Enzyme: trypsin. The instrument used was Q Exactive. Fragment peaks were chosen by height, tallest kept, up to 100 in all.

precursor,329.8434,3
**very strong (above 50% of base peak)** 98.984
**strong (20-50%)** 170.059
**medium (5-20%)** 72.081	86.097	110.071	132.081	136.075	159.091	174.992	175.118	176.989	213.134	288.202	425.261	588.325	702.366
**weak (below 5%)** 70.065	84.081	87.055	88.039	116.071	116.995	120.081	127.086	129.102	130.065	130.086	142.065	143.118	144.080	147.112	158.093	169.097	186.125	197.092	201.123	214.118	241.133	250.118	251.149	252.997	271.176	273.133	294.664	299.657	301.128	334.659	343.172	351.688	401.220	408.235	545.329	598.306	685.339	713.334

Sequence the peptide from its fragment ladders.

Precursor (3+) at m/z 329.8434: neutral mass 986.508 Da.

We read the y series from the C-terminus, starting from water plus a proton (19.018):
y1 175.118: +156.100 = R
y2 288.202: +113.084 = L/I
y3 425.261: +137.059 = H
y4 588.325: +163.064 = Y
y5 702.366: +114.041 = N
Going from the last y ion to the whole peptide (MH+): 285.15 = a gap that may be E + R, or V + W (this step gives no order)

Combined: {285.15}NYHLR. These steps give only the mass of each gap. Read L as L or I.

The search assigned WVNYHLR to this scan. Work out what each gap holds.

- WV: calculated 285.148, observed 285.15
Whole peptide: calculated 986.509 Da, measured 986.508.

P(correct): 99%
Ion assignments:
72.081 immonium V
159.091 immonium W
288.202 y2
110.071 immonium H
86.097 immonium L/I
425.261 y3
175.118 y1
702.366 y5
136.075 immonium Y
588.325 y4
213.134 y3^2+
351.688 y5^2+
343.172 y5-17^2+
685.339 y5-17
294.664 y4^2+
87.055 immonium N
408.235 y3-17
401.220 y6^2+
158.093 y1-17
271.176 y2-17